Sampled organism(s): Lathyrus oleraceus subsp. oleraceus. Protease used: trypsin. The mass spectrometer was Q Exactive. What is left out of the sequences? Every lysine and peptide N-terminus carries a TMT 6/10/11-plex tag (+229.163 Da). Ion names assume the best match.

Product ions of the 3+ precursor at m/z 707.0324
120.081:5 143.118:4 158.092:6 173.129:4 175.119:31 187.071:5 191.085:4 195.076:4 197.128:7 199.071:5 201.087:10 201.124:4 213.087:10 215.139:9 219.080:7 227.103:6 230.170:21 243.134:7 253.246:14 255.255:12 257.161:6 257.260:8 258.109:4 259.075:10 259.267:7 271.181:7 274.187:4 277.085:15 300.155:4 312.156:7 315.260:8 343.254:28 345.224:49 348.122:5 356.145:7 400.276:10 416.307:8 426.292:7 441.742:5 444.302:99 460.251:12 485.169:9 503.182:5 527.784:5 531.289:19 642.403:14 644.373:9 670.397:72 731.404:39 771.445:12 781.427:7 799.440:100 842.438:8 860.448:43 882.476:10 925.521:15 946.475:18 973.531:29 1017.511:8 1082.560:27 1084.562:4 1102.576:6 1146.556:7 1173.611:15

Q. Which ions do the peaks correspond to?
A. 158.092 [y1-NH3], 173.129 [internal-SL-CO], 175.119 [y1], 187.071 [internal-AD], 191.085 [internal-M[Oxidation]A-CO], 201.087 [internal-AE], 201.124 [internal-SL], 215.139 [internal-EI-CO], 219.080 [internal-M[Oxidation]A], 227.103 [internal-PE], 230.170 [cleaved tag], 243.134 [internal-EI], 257.161 [y2-NH3], 258.109 [internal-ADA], 259.075 [internal-EM[Oxidation]-H2O], 274.187 [y2], 277.085 [internal-EM[Oxidation]], 300.155 [internal-LAD], 315.260 [a1], 343.254 [b1], 345.224 [y3], 348.122 [internal-EM[Oxidation]A], 356.145 [internal-PEE], 416.307 [a2], 426.292 [b2-H2O], 444.302 [b2], 460.251 [y4], 503.182 [internal-PEEM[Oxidation]], 531.289 [y5], 642.403 [a4], 644.373 [y6], 670.397 [b4], 731.404 [y7], 771.445 [a5], 781.427 [b5-H2O], 799.440 [b5], 842.438 [y8-H2O], 860.448 [y8], 882.476 [b6-CH4SO], 946.475 [b6], 973.531 [y9], 1017.511 [b7], 1082.560 [b8-CH4SO], 1084.562 [y10-H2O], 1102.576 [y10], 1146.556 [b8], 1173.611 [y11]

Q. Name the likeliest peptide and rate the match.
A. LTPEEM[Oxidation]AEIESLADAVR
How sure: 99%
Other candidates: n/a

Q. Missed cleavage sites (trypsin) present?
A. There are none.